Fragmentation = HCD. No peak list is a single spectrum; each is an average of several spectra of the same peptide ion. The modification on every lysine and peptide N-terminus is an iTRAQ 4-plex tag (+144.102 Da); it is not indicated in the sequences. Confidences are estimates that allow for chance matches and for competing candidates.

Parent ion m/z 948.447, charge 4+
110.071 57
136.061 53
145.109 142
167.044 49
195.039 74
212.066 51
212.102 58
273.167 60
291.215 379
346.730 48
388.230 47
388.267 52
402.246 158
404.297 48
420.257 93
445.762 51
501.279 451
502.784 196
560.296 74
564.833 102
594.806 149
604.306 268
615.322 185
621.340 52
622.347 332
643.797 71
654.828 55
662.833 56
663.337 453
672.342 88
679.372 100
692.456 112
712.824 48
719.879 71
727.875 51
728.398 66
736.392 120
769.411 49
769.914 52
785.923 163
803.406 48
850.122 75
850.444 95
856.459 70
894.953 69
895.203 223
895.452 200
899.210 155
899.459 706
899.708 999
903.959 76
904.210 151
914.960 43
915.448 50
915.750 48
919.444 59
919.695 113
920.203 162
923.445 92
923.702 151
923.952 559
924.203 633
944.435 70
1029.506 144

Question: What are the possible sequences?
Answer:
#1 QIDNIQKDNNVEENDVIHS(+79.97)DNS(+79.97)EKEK [near certain, 99%]

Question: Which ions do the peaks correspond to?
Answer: precursor-H3PO4++++ M+1 (924.203); precursor-H3PO4++++ (923.952); b3 (501.279); y1 (291.215); b8++ (622.347); y6-H3PO4++ (502.784); b4 (615.322); b11++ (785.923); y2-H2O (402.246); b15++ (1029.506); tag ion (145.109); b10++ (736.392); y3 (692.456); b7++ (564.833); b9++ (679.372); b12++ (850.444); y2 (420.257); y7-H3PO4++ (560.296); y8-H3PO4++ (643.797); b6 (856.459); b5 (728.398); b1 (273.167); imm H (110.071); y5-H3PO4++ (445.762); b10-NH3++ (727.875); b13++ M+1 (915.448); y3++ (346.730); b13++ (914.960)

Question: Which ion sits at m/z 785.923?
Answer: At m/z 785.923 the ion is b11++, which denotes the first 11 residues (QIDNIQKDNNV), charge 2+.

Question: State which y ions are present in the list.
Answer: y1, y2 and y3.